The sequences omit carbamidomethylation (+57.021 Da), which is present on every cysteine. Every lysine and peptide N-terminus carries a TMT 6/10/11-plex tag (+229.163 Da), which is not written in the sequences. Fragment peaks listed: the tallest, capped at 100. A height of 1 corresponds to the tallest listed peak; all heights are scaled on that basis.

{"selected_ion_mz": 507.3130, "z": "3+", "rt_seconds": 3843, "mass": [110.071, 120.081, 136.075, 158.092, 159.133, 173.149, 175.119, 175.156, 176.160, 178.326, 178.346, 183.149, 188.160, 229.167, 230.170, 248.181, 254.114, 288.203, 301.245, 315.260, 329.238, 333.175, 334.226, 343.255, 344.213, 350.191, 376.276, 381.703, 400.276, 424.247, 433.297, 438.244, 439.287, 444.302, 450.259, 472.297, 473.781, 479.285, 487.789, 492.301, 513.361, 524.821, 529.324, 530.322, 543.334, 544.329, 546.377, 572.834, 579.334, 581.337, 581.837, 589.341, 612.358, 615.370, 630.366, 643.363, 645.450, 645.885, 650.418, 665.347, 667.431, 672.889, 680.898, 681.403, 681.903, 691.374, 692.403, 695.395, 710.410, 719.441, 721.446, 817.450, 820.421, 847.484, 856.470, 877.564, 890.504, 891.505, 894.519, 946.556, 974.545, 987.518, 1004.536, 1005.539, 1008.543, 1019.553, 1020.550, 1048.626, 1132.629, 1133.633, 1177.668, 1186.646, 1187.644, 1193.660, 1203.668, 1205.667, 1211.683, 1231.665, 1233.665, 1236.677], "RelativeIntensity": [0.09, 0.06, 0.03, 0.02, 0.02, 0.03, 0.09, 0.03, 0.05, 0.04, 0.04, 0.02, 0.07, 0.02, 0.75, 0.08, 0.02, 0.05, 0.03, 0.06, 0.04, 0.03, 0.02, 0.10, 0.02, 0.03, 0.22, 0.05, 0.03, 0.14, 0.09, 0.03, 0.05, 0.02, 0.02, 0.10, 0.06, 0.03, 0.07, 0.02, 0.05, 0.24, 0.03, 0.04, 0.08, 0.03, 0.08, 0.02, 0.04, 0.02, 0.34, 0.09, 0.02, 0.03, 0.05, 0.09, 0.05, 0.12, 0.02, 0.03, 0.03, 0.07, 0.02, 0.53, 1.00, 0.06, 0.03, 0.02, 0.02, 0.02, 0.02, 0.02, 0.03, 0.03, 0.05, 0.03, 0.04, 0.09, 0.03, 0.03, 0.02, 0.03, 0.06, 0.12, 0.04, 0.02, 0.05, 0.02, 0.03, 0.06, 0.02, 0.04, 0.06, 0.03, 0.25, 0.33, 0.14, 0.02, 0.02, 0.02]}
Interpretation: unknown
Measured neutral mass: 1518.917 Da

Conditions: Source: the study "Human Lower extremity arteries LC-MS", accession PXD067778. Taxon: Homo sapiens. Lower extremity artery tissue from amputations; proteins digested and TMT6-labelled, pooled, analysed by LC-MS/MS on a TripleTOF 5600 with a 95 min gradient, two repeat injections. Recorded for this sample: material: lower extremity artery. Cleavage enzyme: trypsin. Spectra were acquired by HCD fragmentation; the instrument was TripleTOF 5600.